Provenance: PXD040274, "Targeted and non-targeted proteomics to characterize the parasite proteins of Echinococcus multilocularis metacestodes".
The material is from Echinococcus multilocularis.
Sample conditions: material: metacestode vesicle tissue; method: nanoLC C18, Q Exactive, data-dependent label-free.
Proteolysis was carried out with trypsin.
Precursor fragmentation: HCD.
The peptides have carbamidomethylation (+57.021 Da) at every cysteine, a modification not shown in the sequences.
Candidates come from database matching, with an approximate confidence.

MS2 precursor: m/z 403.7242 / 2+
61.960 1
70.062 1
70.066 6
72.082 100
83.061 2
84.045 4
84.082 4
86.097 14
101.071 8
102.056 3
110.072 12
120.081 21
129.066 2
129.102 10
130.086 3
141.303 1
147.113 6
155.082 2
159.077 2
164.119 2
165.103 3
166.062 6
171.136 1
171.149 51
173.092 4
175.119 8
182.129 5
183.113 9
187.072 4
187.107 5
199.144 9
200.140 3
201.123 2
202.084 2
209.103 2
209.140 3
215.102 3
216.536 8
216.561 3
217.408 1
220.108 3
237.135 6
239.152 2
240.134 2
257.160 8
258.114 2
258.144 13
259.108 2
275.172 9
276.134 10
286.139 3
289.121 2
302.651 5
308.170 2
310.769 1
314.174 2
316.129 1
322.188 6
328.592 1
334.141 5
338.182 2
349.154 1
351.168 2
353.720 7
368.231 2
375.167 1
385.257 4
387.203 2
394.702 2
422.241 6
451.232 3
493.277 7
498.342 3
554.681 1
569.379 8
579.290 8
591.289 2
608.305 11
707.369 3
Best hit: VVDAFQK, confident, 99%
PTMs: none | Formula: C37H59N9O11 | Monoisotopic mass: 805.4334 Da | Bond coverage: 6 of 6 | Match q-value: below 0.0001 | Order not shown by the fragments: none
Peak identities: imm V at 72.08, imm Q-NH3 at 84.05, imm K-NH3 at 84.08, imm Q at 101.07, imm F at 120.08, y1-H2O at 129.10, y1-NH3 at 130.09, y1 at 147.11, internal DA-CO at 159.08, a2 at 171.15, internal DA at 187.07, internal VD-CO at 187.11, b2 at 199.14, internal VD at 215.10, y2-H2O at 257.16, y2-NH3 at 258.14, y2 at 275.17, internal FQ at 276.13, internal VDA at 286.14, b3 at 314.17, internal DAF at 334.14, y3 at 422.24, y4 at 493.28, y5 at 608.31, y6 at 707.37
Looks chimeric with: VHAIPLR, charge 2, m/z 403.26; its peaks: y1 at 175.12, b2 at 237.14, b3 at 308.17, y3 at 385.26, y4 at 498.34, y5 at 569.38